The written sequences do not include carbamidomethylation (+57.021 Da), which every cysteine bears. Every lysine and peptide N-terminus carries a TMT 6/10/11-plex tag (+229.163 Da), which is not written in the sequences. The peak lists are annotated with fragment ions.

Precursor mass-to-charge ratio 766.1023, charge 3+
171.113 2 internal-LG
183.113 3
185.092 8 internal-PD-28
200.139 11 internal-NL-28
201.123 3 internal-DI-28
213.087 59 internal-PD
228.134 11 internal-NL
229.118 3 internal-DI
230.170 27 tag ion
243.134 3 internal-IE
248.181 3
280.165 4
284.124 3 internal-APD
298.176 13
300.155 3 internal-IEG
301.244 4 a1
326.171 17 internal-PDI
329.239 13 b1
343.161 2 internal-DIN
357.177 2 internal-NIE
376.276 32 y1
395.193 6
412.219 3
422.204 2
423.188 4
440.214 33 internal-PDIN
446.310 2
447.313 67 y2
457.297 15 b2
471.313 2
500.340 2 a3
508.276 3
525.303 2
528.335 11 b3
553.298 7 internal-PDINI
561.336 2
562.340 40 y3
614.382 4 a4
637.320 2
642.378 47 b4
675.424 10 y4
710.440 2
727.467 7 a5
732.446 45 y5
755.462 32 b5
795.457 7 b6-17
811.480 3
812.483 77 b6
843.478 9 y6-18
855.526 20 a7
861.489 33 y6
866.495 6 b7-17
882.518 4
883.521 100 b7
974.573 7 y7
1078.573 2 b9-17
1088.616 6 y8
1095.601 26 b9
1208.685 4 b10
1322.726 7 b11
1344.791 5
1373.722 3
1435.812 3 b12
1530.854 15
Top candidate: VQANLGAPDINIEGLDAK 99%
PTMs: only the fixed ones
Elemental formula: C95[13C]8H172N24[15N]2O32
Calculated mass: 2295.2840 Da
Share of listed intensity explained: 91%
Bonds covered: 16 of 17
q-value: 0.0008
From protein: Neuroblast differentiation-associated protein AHNAK (AHNAK, Q09666)
Precursor neutral mass: 2295.285 Da
Residues whose order the peaks leave open: P8-D9

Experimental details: Sample origin: Homo sapiens. Conditions of this sample: material: esophageal biopsy; multiplexed: Barrett's esophagus, paired adjacent normal and non-Barrett's control biopsies. Protein digestion was performed with trypsin. Instrument | Q Exactive HF-X. Note that fragments of known charge are reported as if singly charged.